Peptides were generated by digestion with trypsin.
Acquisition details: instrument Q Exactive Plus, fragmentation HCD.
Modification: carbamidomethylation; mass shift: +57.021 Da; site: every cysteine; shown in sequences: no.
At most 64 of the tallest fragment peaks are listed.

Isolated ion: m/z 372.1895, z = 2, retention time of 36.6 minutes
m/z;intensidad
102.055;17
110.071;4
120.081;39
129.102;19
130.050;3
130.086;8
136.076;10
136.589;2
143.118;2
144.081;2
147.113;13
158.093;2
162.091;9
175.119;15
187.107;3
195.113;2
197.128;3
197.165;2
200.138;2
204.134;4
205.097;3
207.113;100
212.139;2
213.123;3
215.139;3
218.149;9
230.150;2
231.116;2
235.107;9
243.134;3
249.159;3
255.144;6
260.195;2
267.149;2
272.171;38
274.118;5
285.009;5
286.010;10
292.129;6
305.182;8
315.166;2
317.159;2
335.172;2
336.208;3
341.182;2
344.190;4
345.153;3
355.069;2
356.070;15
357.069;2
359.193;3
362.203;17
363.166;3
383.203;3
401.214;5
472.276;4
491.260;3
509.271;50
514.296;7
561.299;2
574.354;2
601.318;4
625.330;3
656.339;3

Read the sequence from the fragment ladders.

Precursor at m/z 372.1895 and 2+, hence neutral mass 742.364 Da.

Start at 19.018 (water plus a proton) and follow the y series from the C-terminus:
y1 147.113: +128.095 = K
y2 218.149: +71.036 = A
y3 305.182: +87.033 = S
y4 362.203: +57.021 = G
y5 509.271: +147.068 = F
y6 656.339: +147.068 = F
Remaining mass between the last y ion and MH+: 87.03 = S

The spectrum matches SFFGSAK, whose calculated mass is 742.365 Da.

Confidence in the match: almost certain
Annotation: 147.113 is y1; 218.149 is y2; 305.182 is y3; 362.203 is y4; 509.271 is y5; 656.339 is y6; 235.107 is b2; 129.102 is y1-H2O; 130.086 is y1-NH3; 200.138 is y2-H2O; 344.190 is y4-H2O; 491.260 is y5-H2O; 207.113 is a2; 205.097 is FG internal; 274.118 is FGS-H2O internal; 292.129 is FGS internal; 363.166 is FGSA internal; 120.081 is imm. F
Another precursor seems to contribute: KTELELEPR, charge 3, m/z 372.21; its peaks: 175.119 is y1; 230.150 is b2; 272.171 is y2; 359.193 is b3; 401.214 is y3; 472.276 is b4; 514.296 is y4; 601.318 is b5